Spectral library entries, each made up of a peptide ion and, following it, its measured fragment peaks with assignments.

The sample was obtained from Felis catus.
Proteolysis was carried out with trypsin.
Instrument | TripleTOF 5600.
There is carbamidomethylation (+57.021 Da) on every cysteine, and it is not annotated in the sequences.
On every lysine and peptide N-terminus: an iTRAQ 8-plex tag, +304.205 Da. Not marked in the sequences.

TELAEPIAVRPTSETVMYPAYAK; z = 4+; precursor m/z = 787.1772
104.055,922 imm. M | 136.079,10000 imm. Y | 139.090,1094 | 141.105,3220 | 143.112,1642 | 145.108,2357 | 169.101,3198 | 175.122,1007 |
201.186,4348 | 203.187,1968 | 205.193,1888 | 219.195,2971 | 221.197,1421 | 223.204,1544 | 304.168,947 | 305.212,2314 tag ion |
332.161,1699 TVM internal | 388.252,1375 | 406.250,990 | 433.272,1460 | 434.250,1249 | 434.269,1230 | 451.318,7412 y1 | 522.328,1100 |
522.349,5054 y2 | 522.368,1552 | 535.289,2422 | 535.313,1332 b2 | 546.357,999 | 648.383,2788 b3 | 685.410,5918 y3 | 686.432,1110 |
719.405,1377 | 719.423,1681 b4 | 756.450,2915 y4 | 848.441,4397 | 848.469,1732 b5 | 848.492,1437 | 853.468,1787 | 853.500,7563 |
853.505,2610 y5 | 853.535,1076 | 854.525,1292 | 937.516,1310 | 941.498,1271 | 941.530,1442 b15-H2O²⁺ | 942.007,1951 b15-NH3²⁺ | 950.520,3015 b15²⁺ |
951.038,1311 | 1000.033,1212 y15-H2O²⁺ | 1000.067,1782 b16²⁺ | 1000.522,1616 y15-NH3²⁺ | 1000.549,2424 | 1034.579,934 | 1065.576,3169 b17²⁺ | 1147.593,1333 y7 |
1268.740,1102 | 1572.830,1232 | 1798.964,1943 b14 | 1856.024,972 | 1899.983,4534 y14-H2O | 1971.080,1616 | 2130.088,4470 | 2358.993,1969
Match confidence: 99%

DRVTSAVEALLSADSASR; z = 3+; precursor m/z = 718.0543
136.075,2478 | 139.087,1708 | 141.095,1814 | 143.098,1122 | 143.109,1966 | 145.104,3561 | 147.110,1749 | 149.116,1634 |
175.117,2259 y1 | 201.183,6063 | 203.185,2771 | 205.190,2874 | 219.193,3339 | 221.194,1593 | 223.201,1475 | 226.118,1379 |
245.123,1139 y2-NH3 | 304.226,1120 | 305.210,4171 tag ion | 390.301,1554 | 418.297,9389 | 420.221,9479 y4 | 451.311,4924 | 489.313,1034 |
489.336,5858 | 535.244,1200 y5 | 560.362,4242 | 598.374,1829 | 598.397,2284 | 606.289,1929 y6 | 673.882,1099 b10²⁺ | 693.312,10000 y7 |
693.339,1733 | 711.470,1555 | 723.434,1517 | 723.453,1399 | 724.433,1846 | 806.368,2570 | 806.406,6784 y8 | 807.430,1062 |
836.513,2007 | 836.544,1062 | 863.487,1060 b5 | 906.527,3142 a6 | 919.488,3026 y9 | 934.527,3632 b6 | 934.539,2082 | 990.512,1611 y10 |
1016.578,1830 b7-NH3 | 1016.612,1853 | 1033.576,2141 b7 | 1033.621,1124 | 1119.559,1726 y11 | 1129.683,3503 | 1129.736,1493 | 1130.717,1259 |
1134.640,1388 a8 | 1162.625,1455 | 1162.641,8221 b8 | 1162.657,2396 | 1233.648,1081 | 1233.666,8868 | 1233.674,1846 b9 | 2152.156,1148 precursor
Match confidence: 99%

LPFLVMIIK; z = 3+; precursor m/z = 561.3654
104.055,829 imm. M | 129.103,497 | 130.087,388 | 139.086,553 | 141.091,884 | 143.102,718 | 143.116,387 | 145.098,885 |
145.110,331 | 147.111,733 | 149.117,608 | 155.118,349 | 157.095,331 | 172.113,663 | 201.182,1393 | 203.119,497 VM-CO internal |
203.176,727 | 203.192,663 | 205.187,1011 | 211.105,334 | 213.161,331 LV internal | 215.129,553 | 217.132,1222 | 217.143,553 |
219.193,1061 | 221.193,608 | 223.200,608 | 229.119,513 | 231.114,442 VM internal | 245.131,1015 MI internal | 258.176,663 | 304.227,512 |
305.207,1614 | 358.200,403 | 358.218,442 | 388.267,558 | 390.299,1218 a1 | 404.282,472 | 417.290,789 | 418.295,10000 b1 |
429.289,333 | 439.388,442 | 451.318,4355 y1 | 452.303,331 | 515.344,554 b2 | 563.402,331 | 564.398,3674 y2 | 634.417,885 a3 |
661.410,444 | 662.399,4133 | 662.421,4749 b3 | 662.441,1177 | 677.480,1160 y3 | 678.501,443 | 747.498,718 | 774.489,346 |
775.470,829 | 775.509,3118 b4 | 808.512,613 | 808.537,899 y4 | 874.562,1829 b5 | 874.591,1517 | 1005.589,884 b6 | 1005.637,527
Match confidence: 99%

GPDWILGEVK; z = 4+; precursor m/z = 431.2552
102.054,593 imm. E | 129.102,523 | 130.065,1846 | 132.081,905 | 136.076,568 | 139.087,1070 | 141.065,809 | 141.093,830 |
143.098,497 | 143.106,734 | 143.113,734 | 145.100,877 | 147.110,986 | 149.115,713 | 159.074,2063 GE-CO internal | 159.091,6479 imm. W |
163.108,593 | 170.052,497 | 171.113,1354 LG internal | 175.120,448 | 183.114,802 | 187.071,1703 GE internal | 187.090,781 | 188.150,551 |
199.184,612 | 201.123,725 EV-CO internal | 201.183,3291 | 203.184,1683 | 205.191,1903 | 211.107,574 EV-H2O internal | 213.086,516 PD internal | 219.194,2510 |
221.194,854 | 223.201,1257 | 229.118,680 EV internal | 233.130,589 | 272.177,495 | 300.154,1044 LGE internal | 305.208,1537 | 305.210,2275 tag ion |
362.230,3884 b1 | 362.249,807 | 418.290,1381 | 433.272,540 | 450.315,680 | 451.316,10000 y1 | 468.275,659 | 476.313,446 |
491.284,470 | 508.342,589 | 550.382,2207 y2 | 571.226,629 | 574.310,9146 b3 | 575.303,1091 | 631.329,551 | 732.397,1564 a4 |
736.449,732 y4 | 744.407,540 | 760.389,4911 b4 | 761.415,589 | 845.483,610 a5 | 873.448,471 | 873.465,737 b5 | 874.496,593
Match confidence: 99%